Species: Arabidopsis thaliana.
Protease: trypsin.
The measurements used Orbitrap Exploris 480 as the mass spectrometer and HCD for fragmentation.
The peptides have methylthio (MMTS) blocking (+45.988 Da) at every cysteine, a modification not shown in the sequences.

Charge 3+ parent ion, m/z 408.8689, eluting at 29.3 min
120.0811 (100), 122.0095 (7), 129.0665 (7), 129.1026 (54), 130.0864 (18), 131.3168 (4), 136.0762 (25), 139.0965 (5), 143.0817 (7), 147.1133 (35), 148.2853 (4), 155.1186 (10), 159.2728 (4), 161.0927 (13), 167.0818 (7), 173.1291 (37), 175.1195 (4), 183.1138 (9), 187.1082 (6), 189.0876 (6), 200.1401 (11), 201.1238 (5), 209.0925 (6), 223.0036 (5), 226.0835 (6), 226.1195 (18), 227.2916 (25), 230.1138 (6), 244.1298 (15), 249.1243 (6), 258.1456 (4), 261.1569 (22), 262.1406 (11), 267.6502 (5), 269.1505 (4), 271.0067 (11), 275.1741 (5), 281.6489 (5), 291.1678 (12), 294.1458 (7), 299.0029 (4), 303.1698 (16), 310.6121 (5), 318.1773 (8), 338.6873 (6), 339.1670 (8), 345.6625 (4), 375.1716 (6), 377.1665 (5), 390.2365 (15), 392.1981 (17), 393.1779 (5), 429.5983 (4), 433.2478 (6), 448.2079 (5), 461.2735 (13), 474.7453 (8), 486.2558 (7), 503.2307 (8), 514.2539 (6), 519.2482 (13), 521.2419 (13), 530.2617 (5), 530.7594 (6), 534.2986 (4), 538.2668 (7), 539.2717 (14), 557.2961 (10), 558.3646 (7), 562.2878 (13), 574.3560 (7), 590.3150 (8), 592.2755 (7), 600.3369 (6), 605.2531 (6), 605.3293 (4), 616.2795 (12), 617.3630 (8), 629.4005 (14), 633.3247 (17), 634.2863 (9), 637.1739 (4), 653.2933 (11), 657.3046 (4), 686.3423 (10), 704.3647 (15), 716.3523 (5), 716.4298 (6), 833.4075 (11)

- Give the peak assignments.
  120.0811 (immonium F), 129.1026 (y1-H2O), 130.0864 (y1-NH3), 147.1133 (y1), 244.1298 (y2-NH3), 249.1243 (a2), 261.1569 (y2), 281.6489 (b4++), 375.1716 (y3-NH3), 392.1981 (y3), 433.2478 (b3), 474.7453 (y8++), 486.2558 (internal EK[+28.0313]EA), 503.2307 (y4-H2O), 521.2419 (y4), 530.2617 (y9-H2O++), 530.7594 (y9-NH3++), 534.2986 (a4), 539.2717 (y9++), 562.2878 (b4), 592.2755 (y5), 605.3293 (a5), 633.3247 (b5), 704.3647 (b6), 833.4075 (b7)

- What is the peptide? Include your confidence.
  FEK[+28.0313]EAAEMNK (confidence 0.90)